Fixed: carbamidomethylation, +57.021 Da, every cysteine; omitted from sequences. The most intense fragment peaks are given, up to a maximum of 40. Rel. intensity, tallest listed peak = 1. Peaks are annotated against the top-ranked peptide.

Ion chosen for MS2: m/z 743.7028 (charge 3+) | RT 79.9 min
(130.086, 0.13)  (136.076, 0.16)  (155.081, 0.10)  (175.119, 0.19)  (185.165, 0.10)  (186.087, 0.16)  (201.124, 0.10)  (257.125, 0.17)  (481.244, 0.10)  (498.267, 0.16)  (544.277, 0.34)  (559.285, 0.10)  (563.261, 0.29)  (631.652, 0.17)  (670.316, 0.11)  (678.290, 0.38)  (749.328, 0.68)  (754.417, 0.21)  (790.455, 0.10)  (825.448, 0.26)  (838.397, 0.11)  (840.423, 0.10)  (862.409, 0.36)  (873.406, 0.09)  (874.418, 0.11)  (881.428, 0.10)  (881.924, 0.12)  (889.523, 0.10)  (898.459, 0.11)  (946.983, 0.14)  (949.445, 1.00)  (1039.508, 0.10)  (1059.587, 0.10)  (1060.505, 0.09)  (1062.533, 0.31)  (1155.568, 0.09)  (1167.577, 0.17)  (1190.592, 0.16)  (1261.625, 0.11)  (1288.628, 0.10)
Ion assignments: 175.12: y1; 563.26: y4; 678.29: y5; 749.33: y6; 862.41: y7; 949.45: y8; 1062.53: y9; 1190.59: y10; 1261.63: y11; 186.09: b2; 257.13: b3; 498.27: b6; 1039.51: b13; 1167.58: b14; 481.24: b6-17; 155.08: int. GP; 201.12: int. IS
Suggested sequence: GQAAGLGPSGATAQISLADICDR (confident)
Monoisotopic mass: 2228.0855 Da | Explained intensity: 60% | Cleavages seen: 12 of 22 | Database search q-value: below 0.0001 | Source protein: P25-alpha family protein (TGME49_229930, A0A125YYS6) | Position in protein: 126-148 | Species: Toxoplasma gondii | Residues whose order the peaks leave open: G1-Q2, A4-L6, G7-T12, I20-D22

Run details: Sample species: Toxoplasma gondii ME49. Sample details: strain: ME49; extract: in-gel tryptic digest. Peptides were produced with trypsin as the protease. The experiment used Orbitrap Eclipse as its mass spectrometer.